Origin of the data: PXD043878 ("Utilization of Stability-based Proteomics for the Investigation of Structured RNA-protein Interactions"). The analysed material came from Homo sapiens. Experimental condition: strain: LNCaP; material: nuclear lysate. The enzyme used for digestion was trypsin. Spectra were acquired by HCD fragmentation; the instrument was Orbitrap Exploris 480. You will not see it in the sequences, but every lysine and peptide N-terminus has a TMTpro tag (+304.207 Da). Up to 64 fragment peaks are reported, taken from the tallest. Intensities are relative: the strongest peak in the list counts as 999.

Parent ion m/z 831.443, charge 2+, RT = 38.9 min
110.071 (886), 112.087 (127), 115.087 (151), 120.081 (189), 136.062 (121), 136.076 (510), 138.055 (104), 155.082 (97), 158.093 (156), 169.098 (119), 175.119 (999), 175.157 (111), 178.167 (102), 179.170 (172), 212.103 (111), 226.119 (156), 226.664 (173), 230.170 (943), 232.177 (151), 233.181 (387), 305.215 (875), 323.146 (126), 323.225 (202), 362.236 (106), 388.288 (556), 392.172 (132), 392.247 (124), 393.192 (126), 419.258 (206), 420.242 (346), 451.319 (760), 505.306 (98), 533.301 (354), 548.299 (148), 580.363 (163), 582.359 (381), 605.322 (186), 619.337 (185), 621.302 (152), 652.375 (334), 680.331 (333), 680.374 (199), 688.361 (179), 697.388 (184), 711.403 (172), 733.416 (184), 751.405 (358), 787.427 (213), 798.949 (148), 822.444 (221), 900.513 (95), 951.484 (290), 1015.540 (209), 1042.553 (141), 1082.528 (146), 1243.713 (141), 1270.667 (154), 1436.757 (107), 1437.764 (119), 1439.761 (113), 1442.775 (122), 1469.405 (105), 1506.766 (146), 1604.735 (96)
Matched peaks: tag ion (305.22), y1 (451.32), b4 (751.41), b2 (533.30), a3 (652.38), b6 (951.48), b5 (822.44), b1 (419.26), b3 (680.37), imm. F (120.08), y3 (711.40), y2 (580.36), b7 (1082.53), a2 (505.31)
Proposed sequence: NNFAAEMEK, probability 0.99
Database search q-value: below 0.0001
From protein: Serine/threonine-protein kinase TAO1 (TAOK1, Q7L7X3)
Neutral mass: 1660.871 Da
Residues the ladder does not order: none